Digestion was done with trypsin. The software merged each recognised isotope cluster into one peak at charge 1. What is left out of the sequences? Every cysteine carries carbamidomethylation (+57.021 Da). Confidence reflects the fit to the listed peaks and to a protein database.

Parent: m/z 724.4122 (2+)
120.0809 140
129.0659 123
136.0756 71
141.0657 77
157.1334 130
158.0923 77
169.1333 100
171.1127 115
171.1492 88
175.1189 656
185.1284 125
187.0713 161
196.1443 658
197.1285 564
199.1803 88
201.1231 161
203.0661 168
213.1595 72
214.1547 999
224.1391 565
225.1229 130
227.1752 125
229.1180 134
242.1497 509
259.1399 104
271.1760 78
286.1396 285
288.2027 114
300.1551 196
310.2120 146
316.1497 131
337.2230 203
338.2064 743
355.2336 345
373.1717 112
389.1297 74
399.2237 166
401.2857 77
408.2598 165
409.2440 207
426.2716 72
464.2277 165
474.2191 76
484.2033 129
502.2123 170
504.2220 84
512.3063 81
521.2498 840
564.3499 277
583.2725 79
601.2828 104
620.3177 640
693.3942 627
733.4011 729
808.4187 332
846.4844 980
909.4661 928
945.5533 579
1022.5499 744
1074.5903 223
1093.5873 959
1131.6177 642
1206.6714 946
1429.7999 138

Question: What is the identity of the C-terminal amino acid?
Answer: Arginine, i.e. R.

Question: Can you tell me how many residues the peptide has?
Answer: Its length is 12 residues.

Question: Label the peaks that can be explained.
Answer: 175.1189 y1 +R, 288.2027 y2 +I, 401.2857 y3 +I, 564.3499 y4 +Y, 693.3942 y5 +E, 808.4187 y6 +D, 909.4661 y7 +T, 1022.5499 y8 +L, 1093.5873 y9 +A, 1206.6714 y10 +L, 242.1497 b2 +QL, 355.2336 b3 +L, 426.2716 b4 +A, 158.0923 y1-NH3, 271.1760 y2-NH3, 224.1391 b2-H2O, 225.1229 b2-NH3, 337.2230 b3-H2O, 338.2064 b3-NH3, 408.2598 b4-H2O, 409.2440 b4-NH3, 214.1547 a2, 157.1334 LA-CO internal, 185.1284 LA internal, 199.1803 LL-CO internal, 227.1752 LL internal, 136.0756 Y immonium

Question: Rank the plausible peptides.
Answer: QLLALTDEYIIR - 99%

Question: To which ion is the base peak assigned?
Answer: The signal at m/z 214.1547 is annotated a2: the first 2 residues (QL), charge 1+, minus CO.

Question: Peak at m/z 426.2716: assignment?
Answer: Ion b4 is the peak at m/z 426.2716: the first 4 residues (QLLA), charge 1+.

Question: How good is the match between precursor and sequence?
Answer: +1.1 ppm, based on a calculated m/z of 724.4114.

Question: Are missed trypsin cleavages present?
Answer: The peptide contains none.